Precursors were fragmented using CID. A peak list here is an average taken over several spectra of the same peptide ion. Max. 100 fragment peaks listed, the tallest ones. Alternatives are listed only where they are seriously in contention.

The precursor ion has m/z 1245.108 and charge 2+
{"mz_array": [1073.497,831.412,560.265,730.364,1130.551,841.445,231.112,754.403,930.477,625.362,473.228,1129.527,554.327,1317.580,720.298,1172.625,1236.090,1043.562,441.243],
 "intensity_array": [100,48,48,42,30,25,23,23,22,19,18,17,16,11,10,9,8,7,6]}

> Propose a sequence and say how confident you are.
#1 MVLPIAESC[+57.0215]QGMELVTGLSDPNK [0.99]

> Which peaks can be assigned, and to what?
231.112 [b2], 441.243 [b4], 473.228 [y4], 554.327 [b5], 560.265 [y5], 625.362 [b6], 730.364 [y7], 754.403 [b7], 831.412 [y8], 841.445 [b8], 930.477 [y9], 1043.562 [y10], 1073.497 [y20(2+)], 1129.527 [b10], 1172.625 [y11], 1236.090 [parent-18(2+)], 1317.580 [b12]

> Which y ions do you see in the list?
y4, y5, y7, y8, y9, y10, y11 and y20.

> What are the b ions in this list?
b2, b4, b5, b6, b7, b8, b10 and b12.